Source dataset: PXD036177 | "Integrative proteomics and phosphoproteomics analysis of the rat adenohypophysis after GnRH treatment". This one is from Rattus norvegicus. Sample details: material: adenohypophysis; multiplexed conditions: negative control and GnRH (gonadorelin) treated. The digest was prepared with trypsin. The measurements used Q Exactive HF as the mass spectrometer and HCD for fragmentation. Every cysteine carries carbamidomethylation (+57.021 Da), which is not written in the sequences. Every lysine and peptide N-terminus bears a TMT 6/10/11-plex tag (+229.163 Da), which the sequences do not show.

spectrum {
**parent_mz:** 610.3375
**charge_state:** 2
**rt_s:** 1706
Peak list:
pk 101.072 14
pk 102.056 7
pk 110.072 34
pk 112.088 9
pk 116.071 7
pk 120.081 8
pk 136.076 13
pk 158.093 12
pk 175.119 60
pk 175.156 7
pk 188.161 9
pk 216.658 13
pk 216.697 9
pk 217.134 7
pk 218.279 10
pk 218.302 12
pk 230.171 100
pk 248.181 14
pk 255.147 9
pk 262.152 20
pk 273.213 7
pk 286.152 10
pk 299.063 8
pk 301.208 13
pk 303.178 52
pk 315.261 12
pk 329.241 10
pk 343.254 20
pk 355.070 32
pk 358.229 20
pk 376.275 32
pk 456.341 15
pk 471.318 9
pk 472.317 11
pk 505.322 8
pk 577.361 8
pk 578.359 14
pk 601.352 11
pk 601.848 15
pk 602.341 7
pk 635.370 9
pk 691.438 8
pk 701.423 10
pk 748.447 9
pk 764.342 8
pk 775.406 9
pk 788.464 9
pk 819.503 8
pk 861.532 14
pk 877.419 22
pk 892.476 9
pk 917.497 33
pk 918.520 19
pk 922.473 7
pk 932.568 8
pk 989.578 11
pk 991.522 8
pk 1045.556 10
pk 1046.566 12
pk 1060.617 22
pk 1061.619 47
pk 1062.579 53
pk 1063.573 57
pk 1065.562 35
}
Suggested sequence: LLMNSEQR (near certain, 99%)
Modified residues: only the fixed ones | Chemical formula: C48[13C]4H91N14[15N]O16S | Calculated monoisotopic mass: 1218.6593 Da | Precursor mass error: +0.9 ppm | Share of listed intensity explained: 36% | Backbone bonds with an ion: 5 of 7 | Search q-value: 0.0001
Interpreted peaks: 230.171 is tag ion; 175.119 is y1; 303.178 is y2; 917.497 is b6; 877.419 is y7; 343.254 is b1; 456.341 is b2; 101.072 is imm(Q); 315.261 is a1; 1046.566 is b7 iso1; 158.093 is y1-NH3; 701.423 is b4; 1045.556 is b7; 286.152 is y2-NH3; 112.088 is imm(R-NH3); 764.342 is y6; 102.056 is imm(E)